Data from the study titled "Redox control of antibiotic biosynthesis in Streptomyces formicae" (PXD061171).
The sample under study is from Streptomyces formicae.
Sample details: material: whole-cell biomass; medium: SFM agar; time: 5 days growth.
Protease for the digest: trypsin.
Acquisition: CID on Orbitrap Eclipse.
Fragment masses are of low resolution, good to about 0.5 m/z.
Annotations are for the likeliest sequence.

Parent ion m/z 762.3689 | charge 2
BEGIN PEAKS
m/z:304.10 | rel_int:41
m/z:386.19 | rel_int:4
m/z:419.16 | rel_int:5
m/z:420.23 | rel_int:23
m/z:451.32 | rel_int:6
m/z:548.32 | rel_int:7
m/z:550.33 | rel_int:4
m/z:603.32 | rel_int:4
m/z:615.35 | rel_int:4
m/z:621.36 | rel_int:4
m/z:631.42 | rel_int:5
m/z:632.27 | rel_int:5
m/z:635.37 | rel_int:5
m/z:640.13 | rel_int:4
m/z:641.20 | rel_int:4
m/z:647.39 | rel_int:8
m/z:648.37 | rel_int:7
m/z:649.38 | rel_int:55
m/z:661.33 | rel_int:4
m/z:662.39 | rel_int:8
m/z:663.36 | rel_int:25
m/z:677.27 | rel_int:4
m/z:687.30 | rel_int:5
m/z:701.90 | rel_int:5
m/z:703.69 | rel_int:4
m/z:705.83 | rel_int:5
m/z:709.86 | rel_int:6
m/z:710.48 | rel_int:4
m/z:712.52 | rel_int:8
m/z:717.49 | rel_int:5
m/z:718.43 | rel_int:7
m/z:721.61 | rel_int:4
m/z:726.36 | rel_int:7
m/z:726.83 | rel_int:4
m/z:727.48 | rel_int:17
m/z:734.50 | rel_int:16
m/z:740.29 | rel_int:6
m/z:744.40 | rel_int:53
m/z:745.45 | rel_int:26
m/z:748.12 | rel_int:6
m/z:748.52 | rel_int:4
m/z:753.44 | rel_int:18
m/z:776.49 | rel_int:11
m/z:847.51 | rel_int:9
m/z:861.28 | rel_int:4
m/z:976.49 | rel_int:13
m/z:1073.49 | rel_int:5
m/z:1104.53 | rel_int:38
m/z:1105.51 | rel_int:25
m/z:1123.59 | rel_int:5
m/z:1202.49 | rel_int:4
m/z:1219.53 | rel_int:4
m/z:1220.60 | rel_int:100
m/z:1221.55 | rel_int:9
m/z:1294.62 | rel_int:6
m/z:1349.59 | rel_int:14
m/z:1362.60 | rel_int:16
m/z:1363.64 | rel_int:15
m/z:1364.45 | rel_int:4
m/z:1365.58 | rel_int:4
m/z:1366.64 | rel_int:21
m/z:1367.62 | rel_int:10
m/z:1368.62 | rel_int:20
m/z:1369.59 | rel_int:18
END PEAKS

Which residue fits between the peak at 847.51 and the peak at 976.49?
It works out to 128.98, which fits glutamate (E) (residue mass 129.04).

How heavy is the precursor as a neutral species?
That works out to 1522.723 Da: (m/z − 1.00728) × 2.

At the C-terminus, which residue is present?
The residue is arginine (R).

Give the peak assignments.
y(2) = 304.10, y(3) = 419.16, b(1) = 420.23, y(4) = 548.32, a(3) = 635.37, b(3) = 663.36, y(5) = 677.27, a(4) = 748.52, prec-18(2+) = 753.44, b(4) = 776.49, b(5) = 847.51, b(6) = 976.49, y(9) = 1104.53, b(8)-18 = 1202.49, b(8) = 1220.60, b(8) iso1 = 1221.55, b(9) = 1349.59

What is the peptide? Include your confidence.
(tmtpro)-DGWLAEEDER
Probability: 0.99